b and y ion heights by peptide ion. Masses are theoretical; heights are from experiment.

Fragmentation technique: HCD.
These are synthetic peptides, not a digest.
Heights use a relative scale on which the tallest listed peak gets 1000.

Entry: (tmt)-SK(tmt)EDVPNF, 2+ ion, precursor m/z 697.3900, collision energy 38
280.129; 50 (y2+)
317.202; 10 (b1+)
377.182; 100 (y3+)
459.768; 1000 (b4++)
509.303; 140 (b5++)
557.829; 50 (b6++)
614.851; 80 (b7++)
918.530; 190 (b4+)
1017.598; 40 (b5+)

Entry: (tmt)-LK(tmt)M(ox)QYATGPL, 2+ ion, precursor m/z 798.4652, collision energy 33
229.155; 1000 (y2+)
286.176; 340 (y3+)
343.254; 90 (b1+)
387.224; 140 (y4+)
458.261; 50 (y5+)
569.838; 450 (b5++)
605.357; 820 (b6++)
621.324; 30 (y6+)
655.881; 980 (b7++)
684.391; 950 (b8++)
700.512; 80 (b2+)
732.918; 90 (b9++)
847.548; 20 (b3+)
975.606; 40 (b4+)
1138.669; 80 (b5+)
1209.707; 130 (b6+)
1253.676; 30 (y9+)
1310.754; 70 (b7+)
1367.776; 110 (b8+)

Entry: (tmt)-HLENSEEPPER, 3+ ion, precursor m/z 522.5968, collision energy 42
175.119; 280 (y1+)
184.118; 50 (b1++)
201.111; 10 (y3++)
240.660; 60 (b2++)
249.637; 150 (y4++)
304.162; 30 (y2+)
305.182; 220 (b3++)
362.203; 230 (b4++)
367.229; 940 (b1+)
401.214; 330 (y3+)
405.719; 70 (b5++)
470.240; 10 (b6++)
480.313; 290 (b2+)
498.267; 1000 (y4+)
627.310; 90 (y5+)
723.399; 90 (b4+)
756.352; 60 (y6+)
810.431; 30 (b5+)
843.384; 40 (y7+)
939.473; 20 (b6+)
957.427; 30 (y8+)

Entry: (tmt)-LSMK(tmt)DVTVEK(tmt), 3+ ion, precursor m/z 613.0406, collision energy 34
343.254; 133 (b1+)
376.276; 163 (y1+)
430.286; 51 (b2+)
459.796; 61 (b4++)
505.318; 173 (y2+)
517.309; 1000 (b5++)
561.327; 41 (b3+)
566.844; 255 (b6++)
604.387; 143 (y3+)
617.367; 184 (b7++)
638.897; 61 (y7++)
666.902; 133 (b8++)
704.418; 71 (y8++)
705.434; 204 (y4+)
731.423; 143 (b9++)
747.934; 316 (y9++)
804.503; 439 (y5+)
919.530; 41 (y6+)

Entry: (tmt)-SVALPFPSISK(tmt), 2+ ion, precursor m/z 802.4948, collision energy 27
317.202; 70 (b1+)
376.276; 50 (y1+)
416.271; 140 (b2+)
463.308; 100 (y2+)
487.308; 280 (b3+)
502.803; 30 (y7++)
559.345; 30 (y8++)
600.392; 1000 (b4+)
697.445; 20 (b5+)
760.477; 260 (y5+)
844.513; 170 (b6+)
907.545; 40 (y6+)
1004.598; 820 (y7+)
1117.682; 100 (y8+)
1141.682; 30 (b9+)
1188.719; 80 (y9+)
1228.714; 20 (b10+)
1287.787; 30 (y10+)

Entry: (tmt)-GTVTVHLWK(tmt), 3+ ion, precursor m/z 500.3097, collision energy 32
376.276; 310 (y1+)
388.239; 20 (b2+)
406.753; 140 (y4++)
412.745; 510 (b6++)
469.287; 140 (b7++)
487.308; 80 (b3+)
562.355; 1000 (y2+)
588.355; 400 (b4+)
675.439; 640 (y3+)
687.424; 950 (b5+)
812.498; 120 (y4+)
824.483; 60 (b6+)

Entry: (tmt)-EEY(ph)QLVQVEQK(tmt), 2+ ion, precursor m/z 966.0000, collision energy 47
359.213; 930 (b1+)
376.276; 480 (y1+)
488.255; 1000 (b2+)
504.334; 260 (y2+)
633.377; 150 (y3+)
731.285; 530 (b3+)
732.445; 120 (y4+)
859.344; 710 (b4+)
860.504; 60 (y5+)
959.572; 30 (y6+)
972.428; 250 (b5+)
1071.496; 110 (b6+)
1199.555; 30 (b7+)

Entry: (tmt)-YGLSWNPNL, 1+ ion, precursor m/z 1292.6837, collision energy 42
246.145; 40 (y2+)
343.198; 60 (y3+)
393.234; 520 (b1+)
450.255; 1000 (b2+)
563.339; 630 (b3+)
650.371; 470 (b4+)
836.450; 20 (b5+)
950.493; 40 (b6+)

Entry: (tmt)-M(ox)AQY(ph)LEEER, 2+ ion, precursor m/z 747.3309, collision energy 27
175.119; 640 (y1+)
304.162; 1000 (y2+)
377.206; 310 (b1+)
433.204; 340 (y3+)
448.243; 100 (b2+)
562.247; 40 (y4+)
576.301; 40 (b3+)
819.331; 70 (b4+)
918.360; 50 (y6+)
932.415; 70 (b5+)
1061.458; 130 (b6+)
1117.456; 180 (y8+)
1190.500; 200 (b7+)
1319.543; 120 (b8+)

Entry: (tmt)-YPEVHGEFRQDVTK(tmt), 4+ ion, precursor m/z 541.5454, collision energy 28
239.165; 20 (y2++)
376.276; 50 (y1+)
393.234; 100 (b1+)
428.232; 170 (b5++)
456.742; 40 (b6++)
477.323; 110 (y2+)
482.595; 630 (y10+++)
488.293; 20 (y6++)
515.618; 480 (y11+++)
521.264; 60 (b7++)
529.930; 320 (b11+++)
561.827; 150 (y7++)
562.953; 50 (b12+++)
576.392; 120 (y3+)
590.983; 60 (y13+++)
619.329; 490 (b3+)
626.348; 90 (y8++)
654.859; 1000 (y9++)
691.419; 30 (y4+)
718.397; 330 (b4+)
723.389; 220 (y10++)
772.923; 20 (y11++)

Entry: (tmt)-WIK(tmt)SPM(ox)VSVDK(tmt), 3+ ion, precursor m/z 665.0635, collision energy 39
339.205; 10 (y4++)
376.276; 1000 (y1+)
416.250; 460 (b1+)
443.799; 300 (b3++)
487.315; 410 (b4++)
491.303; 290 (y2+)
510.783; 10 (y7++)
529.334; 210 (b2+)
535.842; 40 (b5++)
590.371; 180 (y3+)
609.359; 110 (b6++)
658.894; 30 (b7++)
677.403; 370 (y4+)
702.410; 30 (b8++)
732.928; 20 (y9++)
776.472; 140 (y5+)
789.470; 40 (y10++)
809.457; 30 (b10++)
973.624; 40 (b4+)
1020.560; 20 (y7+)
1107.592; 10 (y8+)
1617.907; 10 (b10+)

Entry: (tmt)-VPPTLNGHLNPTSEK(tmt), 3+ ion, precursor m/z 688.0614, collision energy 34
329.239; 490 (b1+)
376.276; 190 (y1+)
395.729; 90 (y5++)
505.318; 60 (y2+)
523.303; 690 (b8++)
577.822; 30 (y8++)
579.845; 270 (b9++)
592.350; 180 (y3+)
624.392; 80 (b4+)
636.867; 460 (b10++)
693.398; 110 (y4+)
737.476; 80 (b5+)
770.420; 30 (y12++)
790.451; 1000 (y5+)
818.946; 30 (y13++)
851.519; 110 (b6+)
867.473; 490 (y14++)
904.494; 570 (y6+)
908.540; 340 (b7+)
1017.578; 190 (y7+)
1045.599; 60 (b8+)

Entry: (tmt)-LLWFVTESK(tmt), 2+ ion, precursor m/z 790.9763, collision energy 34
343.254; 770 (b1+)
376.276; 220 (y1+)
456.338; 1000 (b2+)
463.308; 430 (y2+)
592.350; 170 (y3+)
642.418; 640 (b3+)
693.398; 500 (y4+)
789.486; 360 (b4+)
792.466; 450 (y5+)
888.555; 210 (b5+)
939.535; 750 (y6+)
989.602; 50 (b6+)
1118.645; 80 (b7+)
1125.614; 450 (y7+)
1205.677; 50 (b8+)
1238.698; 160 (y8+)